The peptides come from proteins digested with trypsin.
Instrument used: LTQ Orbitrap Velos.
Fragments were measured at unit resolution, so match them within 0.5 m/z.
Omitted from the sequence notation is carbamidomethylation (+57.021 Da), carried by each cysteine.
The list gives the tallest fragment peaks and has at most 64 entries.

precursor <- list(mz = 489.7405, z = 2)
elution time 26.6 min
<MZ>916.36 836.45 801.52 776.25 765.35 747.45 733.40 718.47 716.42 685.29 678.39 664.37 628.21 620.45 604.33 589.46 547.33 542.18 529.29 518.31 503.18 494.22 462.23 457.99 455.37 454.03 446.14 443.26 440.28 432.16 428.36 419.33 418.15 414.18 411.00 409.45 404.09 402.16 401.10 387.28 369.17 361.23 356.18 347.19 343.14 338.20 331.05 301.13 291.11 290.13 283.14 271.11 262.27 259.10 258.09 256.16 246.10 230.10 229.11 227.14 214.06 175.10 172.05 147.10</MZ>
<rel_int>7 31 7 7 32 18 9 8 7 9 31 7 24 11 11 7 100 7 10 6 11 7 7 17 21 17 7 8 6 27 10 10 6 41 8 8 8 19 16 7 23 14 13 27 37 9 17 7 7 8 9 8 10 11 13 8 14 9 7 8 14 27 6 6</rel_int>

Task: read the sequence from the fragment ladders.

The precursor at m/z 489.7405 with charge 2+ has a neutral mass of 977.466 Da.

Start at 19.018 (water plus a proton) and follow the y series from the C-terminus:
y1 175.10: +156.08 = R
y2 246.10: +71.00 = A
y3 347.19: +101.09 = T
y5 547.33: +200.14 = possibly A + E, or L/I + S, or T + V
y6 678.39: +131.06 = M
y7 765.35: +86.96 = S
y8 836.45: +71.10 = A
Last y ion to MH+: 142.02 = a mass that would fit A + A

Starting from a proton (1.007), the b series reads from the N-terminus:
b ion 214.06: +213.05 = possibly G + R, or N + V
b ion 301.13: +87.07 = S
b ion 432.16: +131.03 = M
b ion 503.18: +71.02 = A
b ion 733.40: +230.22 = possibly D + D, or E + T, or M + V
From the final b ion to the full peptide (MH+, water subtracted): 227.06 = possibly A + R, or K/Q + V, or L/I + N

Across the two ladders, b 503.18 to the complement of y 347.19: 129.11 = E

Combined: (142.02 Da)ASMAETAR. These steps give only the mass of each gap.

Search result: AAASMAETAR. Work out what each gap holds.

142.02 = AA (calculated 142.074)
Peptide mass: 977.460 Da (calculated).

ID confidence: 99%
Matched peaks: y1 at 175.10, b3 at 214.06, y2-NH3 at 229.11, y2 at 246.10, b4-H2O at 283.14, b4 at 301.13, y3 at 347.19, a5 at 404.09, b5-H2O at 414.18, b5 at 432.16, b6 at 503.18, y5-H2O at 529.29, y5 at 547.33, y6 at 678.39, b8 at 733.40, y7 at 765.35, y8 at 836.45